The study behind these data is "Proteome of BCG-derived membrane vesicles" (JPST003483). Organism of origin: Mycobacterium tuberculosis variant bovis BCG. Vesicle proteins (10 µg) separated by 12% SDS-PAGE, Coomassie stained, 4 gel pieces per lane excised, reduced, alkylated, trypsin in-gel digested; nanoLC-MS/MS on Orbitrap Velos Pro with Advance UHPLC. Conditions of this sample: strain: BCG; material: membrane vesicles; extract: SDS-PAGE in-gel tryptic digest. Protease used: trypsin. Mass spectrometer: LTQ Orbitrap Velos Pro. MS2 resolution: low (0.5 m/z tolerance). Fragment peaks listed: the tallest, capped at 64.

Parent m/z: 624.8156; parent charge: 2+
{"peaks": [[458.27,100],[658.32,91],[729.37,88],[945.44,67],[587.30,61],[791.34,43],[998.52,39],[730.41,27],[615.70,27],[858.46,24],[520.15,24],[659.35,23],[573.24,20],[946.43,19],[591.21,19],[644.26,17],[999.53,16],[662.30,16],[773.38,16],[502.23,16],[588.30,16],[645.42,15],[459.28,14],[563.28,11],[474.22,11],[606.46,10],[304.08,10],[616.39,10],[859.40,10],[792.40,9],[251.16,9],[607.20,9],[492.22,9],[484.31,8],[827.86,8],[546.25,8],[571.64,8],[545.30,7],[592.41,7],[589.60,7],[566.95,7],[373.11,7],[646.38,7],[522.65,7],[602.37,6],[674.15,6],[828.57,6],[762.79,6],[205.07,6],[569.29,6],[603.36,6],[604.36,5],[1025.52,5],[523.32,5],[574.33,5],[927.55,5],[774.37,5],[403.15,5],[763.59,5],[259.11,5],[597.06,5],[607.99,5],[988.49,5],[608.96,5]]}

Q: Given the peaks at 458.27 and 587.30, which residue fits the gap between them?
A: They sit 129.03 apart, and that matches glutamate (E) (residue mass 129.04).

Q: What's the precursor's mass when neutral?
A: In daltons, 1247.617, from (m/z − 1.00728) × 2.

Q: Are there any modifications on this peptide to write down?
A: None.

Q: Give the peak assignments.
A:
205.07,b2
304.08,b3
373.11,b4-H2O
458.27,y4
459.28,y4 isotope
492.22,a5
502.23,b5-H2O
520.15,b5
563.28,a6
569.29,y5-H2O
573.24,b6-H2O
574.33,b6-H2O isotope
587.30,y5
588.30,y5 isotope
591.21,b6
592.41,b6 isotope
615.70,parent-H2O++
644.26,b7-H2O
658.32,y6
659.35,y6 isotope
662.30,b7
729.37,y7
730.41,y7 isotope
773.38,b8-H2O
774.37,b8-H2O isotope
791.34,b8
792.40,b8 isotope
858.46,y8
859.40,y8 isotope
927.55,y9-H2O
945.44,y9
946.43,y9 isotope

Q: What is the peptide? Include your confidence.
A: FGVSEAAEPVSR
Estimated confidence: 99%

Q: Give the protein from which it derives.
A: Transmembrane transporter mmpL13b (ydgH, A0A655HNE1), residues 748 to 759 (shared; other genes: 5).

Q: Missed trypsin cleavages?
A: Zero missed sites.

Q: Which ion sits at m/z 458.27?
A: The annotation at m/z 458.27 is y4, which stands for the last 4 residues (PVSR), charge 1+.